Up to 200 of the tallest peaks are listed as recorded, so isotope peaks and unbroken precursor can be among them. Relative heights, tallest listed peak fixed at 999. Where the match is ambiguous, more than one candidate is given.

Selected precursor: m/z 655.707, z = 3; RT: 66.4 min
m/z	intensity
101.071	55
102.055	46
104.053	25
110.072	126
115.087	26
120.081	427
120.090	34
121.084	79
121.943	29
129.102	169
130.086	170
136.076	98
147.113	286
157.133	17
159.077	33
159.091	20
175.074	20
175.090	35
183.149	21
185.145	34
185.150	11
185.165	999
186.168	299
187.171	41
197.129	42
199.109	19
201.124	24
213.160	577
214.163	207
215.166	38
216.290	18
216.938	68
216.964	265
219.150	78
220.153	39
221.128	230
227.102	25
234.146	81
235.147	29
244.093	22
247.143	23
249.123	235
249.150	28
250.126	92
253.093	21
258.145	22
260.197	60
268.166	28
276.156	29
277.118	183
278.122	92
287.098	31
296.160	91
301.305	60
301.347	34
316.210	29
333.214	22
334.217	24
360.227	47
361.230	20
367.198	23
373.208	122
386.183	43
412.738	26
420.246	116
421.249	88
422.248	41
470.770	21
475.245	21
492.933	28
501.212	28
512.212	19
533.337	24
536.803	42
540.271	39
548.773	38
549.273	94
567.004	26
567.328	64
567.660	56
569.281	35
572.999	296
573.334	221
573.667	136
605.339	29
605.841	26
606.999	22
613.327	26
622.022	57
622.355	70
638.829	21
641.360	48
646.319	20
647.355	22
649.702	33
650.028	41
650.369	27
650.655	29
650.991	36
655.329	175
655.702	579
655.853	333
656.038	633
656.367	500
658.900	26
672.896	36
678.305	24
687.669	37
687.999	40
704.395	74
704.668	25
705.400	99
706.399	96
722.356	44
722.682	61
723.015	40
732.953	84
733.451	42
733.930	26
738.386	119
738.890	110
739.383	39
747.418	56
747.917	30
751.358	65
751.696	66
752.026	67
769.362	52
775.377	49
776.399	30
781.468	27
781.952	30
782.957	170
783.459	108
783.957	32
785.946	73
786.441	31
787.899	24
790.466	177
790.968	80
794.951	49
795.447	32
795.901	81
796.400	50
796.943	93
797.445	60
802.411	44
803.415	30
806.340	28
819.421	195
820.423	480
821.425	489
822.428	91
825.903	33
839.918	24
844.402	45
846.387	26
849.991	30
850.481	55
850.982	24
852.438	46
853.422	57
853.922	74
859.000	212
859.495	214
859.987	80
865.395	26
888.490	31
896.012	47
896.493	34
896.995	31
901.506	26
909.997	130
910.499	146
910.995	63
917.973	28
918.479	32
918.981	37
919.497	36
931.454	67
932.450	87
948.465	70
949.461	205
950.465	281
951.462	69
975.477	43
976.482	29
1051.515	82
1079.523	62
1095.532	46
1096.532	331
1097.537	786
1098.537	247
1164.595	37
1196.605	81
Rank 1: TFHDLVRVIRQQVPEK
P(correct): 90%
Modified residues: none; Formula: C88H145N27O24; Calculated monoisotopic mass: 1964.0956 Da; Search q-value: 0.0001; Measured neutral mass: 1964.099 Da; Residues whose order the peaks leave open: L5-Q12
Fragment ions:
Q immonium 101.071
E immonium 102.055
H immonium 110.072
F immonium 120.081
F immonium isotope 121.084
y1-H2O 129.102
y1-NH3 130.086
y1 147.113
a2 221.128
b2 249.123
b2 isotope 250.126
y2-H2O 258.145
y2 276.156
y3 373.208
b3 386.183
b4 501.212
y14^3+ 572.999
y14^3+ isotope 573.334
y14^3+ 2nd isotope 573.667
y15^3+ 622.022
y15^3+ isotope 622.355
p-H2O^3+ 649.702
p-NH3^3+ 650.028
p^3+ 655.702
p^3+ isotope 656.038
p^3+ 2nd isotope 656.367
y12^2+ 732.953
y12^2+ isotope 733.451
b12^2+ 747.418
b12^2+ isotope 747.917
y13-H2O^2+ 781.468
y13-NH3^2+ 781.952
y13^2+ 790.466
y13^2+ isotope 790.968
y14-H2O^2+ 849.991
y14-NH3^2+ 850.481
y14-NH3^2+ isotope 850.982
b7-NH3 852.438
y14^2+ 859.000
y14^2+ isotope 859.495
b15^2+ 909.997
b15^2+ isotope 910.499
b15^2+ 2nd isotope 910.995
Apparently also in the isolation window: IVFEDGNISVSK, charge 2, m/z 654.34; its peaks: b2 213.160, y2 234.146, y3 333.214, b3 360.227, y4 420.246, y7 704.395, y8 819.421, y9 948.465, b9 975.477, y10 1095.532

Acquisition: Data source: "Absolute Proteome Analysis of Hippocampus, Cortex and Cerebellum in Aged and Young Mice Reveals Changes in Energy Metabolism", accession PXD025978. The specimen is from Mus musculus. Conditions of this sample: strain: C57BL/10J; extract: SDS lysate, MED FASP LysC and trypsin digest. The proteins had been digested by trypsin. These are HCD spectra acquired on Q Exactive HF.